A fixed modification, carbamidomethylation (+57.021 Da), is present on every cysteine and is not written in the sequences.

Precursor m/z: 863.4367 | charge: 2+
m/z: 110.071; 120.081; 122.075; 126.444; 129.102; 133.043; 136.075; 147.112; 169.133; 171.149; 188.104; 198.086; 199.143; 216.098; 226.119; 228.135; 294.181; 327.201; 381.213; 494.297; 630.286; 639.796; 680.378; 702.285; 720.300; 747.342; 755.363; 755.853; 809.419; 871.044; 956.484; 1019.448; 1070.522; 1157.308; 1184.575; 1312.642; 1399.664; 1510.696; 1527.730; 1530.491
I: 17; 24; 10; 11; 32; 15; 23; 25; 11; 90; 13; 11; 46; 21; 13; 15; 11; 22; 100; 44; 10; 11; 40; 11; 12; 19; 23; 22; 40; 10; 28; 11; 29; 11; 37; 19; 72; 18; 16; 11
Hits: {"VVQSQNNFEWISFK": "confident, 99%"}
Modifications: none
Elemental formula: C80H116N20O23
Calculated mass: 1724.8522 Da
Precursor error: +3.8 ppm
Explained intensity: 79%
Bond coverage: 12 of 13
Cleavage: one end was not made by the enzyme
Fragment matches: 147.112 is y1 | 294.181 is y2 | 381.213 is y3 | 494.297 is y4 | 680.378 is y5 | 809.419 is y6 | 956.484 is y7 | 1070.522 is y8 | 1184.575 is y9 | 1312.642 is y10 | 1399.664 is y11 | 1527.730 is y12 | 199.143 is b2 | 327.201 is b3 | 129.102 is y1-H2O | 1510.696 is y12-NH3 | 755.363 is y12-H2O^2+ | 755.853 is y12-NH3^2+ | 171.149 is a2 | 188.104 is internal QS-CO | 198.086 is internal QS-H2O | 216.098 is internal QS | 228.135 is internal VQ | 120.081 is F immonium

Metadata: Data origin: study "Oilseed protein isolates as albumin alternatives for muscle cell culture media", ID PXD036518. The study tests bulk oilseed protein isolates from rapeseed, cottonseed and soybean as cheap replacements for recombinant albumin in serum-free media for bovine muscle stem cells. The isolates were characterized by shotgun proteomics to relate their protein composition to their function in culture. Alkaline extraction (pH 12.5), acid precipitation (pH 4.5), resolubilization at pH 7.2, 3 kDa ultrafiltration; DTT/IAA, S-trap trypsin digestion; nanoLC C18 100-min gradient, Orbitrap Exploris 480 DDA. Experimental condition: organism: Brassica napus; material: rapeseed protein isolate; extract: alkaline extraction, acid precipitation, soluble at pH 7.2, ultrafiltration 3 kDa. Proteolysis: trypsin. Acquisition: HCD on Orbitrap Exploris 480.